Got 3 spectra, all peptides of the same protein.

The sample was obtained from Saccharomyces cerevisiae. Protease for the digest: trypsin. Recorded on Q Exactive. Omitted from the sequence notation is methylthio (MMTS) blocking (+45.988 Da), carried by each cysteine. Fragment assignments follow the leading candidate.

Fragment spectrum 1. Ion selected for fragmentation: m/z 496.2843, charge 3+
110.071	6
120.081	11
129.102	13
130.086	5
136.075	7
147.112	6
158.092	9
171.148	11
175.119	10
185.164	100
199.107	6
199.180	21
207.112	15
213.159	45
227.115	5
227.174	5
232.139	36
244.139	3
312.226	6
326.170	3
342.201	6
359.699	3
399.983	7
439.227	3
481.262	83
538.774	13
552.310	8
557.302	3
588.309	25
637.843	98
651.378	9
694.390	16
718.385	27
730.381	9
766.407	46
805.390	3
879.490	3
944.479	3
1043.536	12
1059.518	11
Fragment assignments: imm(F) (120.081), y1-NH3 (158.092), y1 (175.119), a2 (185.164), b2 (213.159), y2 (232.139), int SR (244.139), b3 (312.226), y6++ (359.699), y8++ (481.262), y9++ (538.774), y10++ (588.309), y11++ (637.843), y12++ (694.390), y6 (718.385), y9-NH3 (1059.518)
ID: VIVVDSRPLFEGR
ID confidence: 99%

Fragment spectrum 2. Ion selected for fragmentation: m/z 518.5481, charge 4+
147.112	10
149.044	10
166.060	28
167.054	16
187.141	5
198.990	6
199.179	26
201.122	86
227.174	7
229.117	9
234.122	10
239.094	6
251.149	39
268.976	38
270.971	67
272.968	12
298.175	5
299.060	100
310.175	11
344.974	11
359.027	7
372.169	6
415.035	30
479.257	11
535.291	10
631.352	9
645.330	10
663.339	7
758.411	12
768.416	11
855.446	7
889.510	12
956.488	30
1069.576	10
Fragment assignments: y1 (147.112), a2 (201.122), b2 (229.117), int PSI (298.175), y2 (310.175), b4 (479.257), y9++ (535.291), y5 (631.352), b6-H2O (645.330), b6 (663.339), b7-H2O (758.411), y6 (768.416), y7 (855.446), b8 (889.510), y8 (956.488), y9 (1069.576)
ID: DLIHPSILLLTSHLAHYK
ID confidence: 99%

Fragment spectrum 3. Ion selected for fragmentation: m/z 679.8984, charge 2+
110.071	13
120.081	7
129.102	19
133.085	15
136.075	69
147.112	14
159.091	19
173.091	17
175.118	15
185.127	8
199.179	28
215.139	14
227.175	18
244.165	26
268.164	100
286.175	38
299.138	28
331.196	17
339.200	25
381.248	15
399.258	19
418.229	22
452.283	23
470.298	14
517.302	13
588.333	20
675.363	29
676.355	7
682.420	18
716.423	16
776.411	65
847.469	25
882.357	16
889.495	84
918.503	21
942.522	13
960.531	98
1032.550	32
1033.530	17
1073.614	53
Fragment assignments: y1-H2O (129.102), y1 (147.112), b2 (173.091), int LA (185.127), int IL-CO (199.179), int TI (215.139), int IL (227.175), y2 (244.165), b3-H2O (268.164), b3 (286.175), y3 (331.196), b4-H2O (381.248), b4 (399.258), y4 (418.229), b5-H2O (452.283), b5 (470.298), y6 (588.333), y7 (675.363), y8 (776.411), y9 (889.495), y10-H2O (942.522), y10 (960.531), y11 (1073.614)
ID: ATILALTSAVSSPK
ID confidence: 99%

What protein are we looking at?
Translation initiation factor eIF2B subunit delta (GCD2, P12754).

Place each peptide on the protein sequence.
ATILALTSAVSSPK (120-133), DLIHPSILLLTSHLAHYK (268-285), VIVVDSRPLFEGR (426-438).

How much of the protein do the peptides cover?
Of the 651 residues in the protein, the peptides cover 45, or 7%.